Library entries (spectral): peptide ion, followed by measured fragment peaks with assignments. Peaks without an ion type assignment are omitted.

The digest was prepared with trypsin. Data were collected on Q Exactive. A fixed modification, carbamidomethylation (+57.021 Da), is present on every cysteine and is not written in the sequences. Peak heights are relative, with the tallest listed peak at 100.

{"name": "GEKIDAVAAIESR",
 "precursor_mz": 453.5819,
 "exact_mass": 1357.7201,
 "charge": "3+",
 "peak_list": [[112.087,10,"R-NH3 immonium"],[158.092,29,"y1-NH3"],[159.077,13,"a2"],[175.119,59,"y1"],[245.124,13,"y2-NH3"],[262.151,100,"y2"],[348.187,44,"b7-H2O++"],[373.181,9,"y3-H2O"],[391.193,67,"y3"],[428.248,17,"b4"],[504.277,68,"y4"],[575.314,65,"y5"],[614.313,38,"b6"],[646.355,84,"y6"]]}
Confidence: almost certain, 99%

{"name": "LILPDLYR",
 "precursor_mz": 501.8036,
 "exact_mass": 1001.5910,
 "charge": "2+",
 "peak_list": [[136.076,10,"Y immonium"],[158.092,5,"y1-NH3"],[175.119,34,"y1"],[183.149,12,"LP-CO internal"],[185.092,6,"PD-CO internal"],[199.181,90,"a2"],[211.145,7,"LP internal"],[213.087,19,"PD internal"],[227.176,37,"b2"],[321.156,5,"y2-NH3"],[326.170,12,"LPD internal"],[338.184,2,"y2"],[451.267,45,"y3"],[549.263,3,"y4-NH3"],[566.295,19,"y4"],[646.318,6,"y5-NH3"],[663.347,100,"y5"],[776.432,42,"y6"]]}
Confidence: almost certain, 99%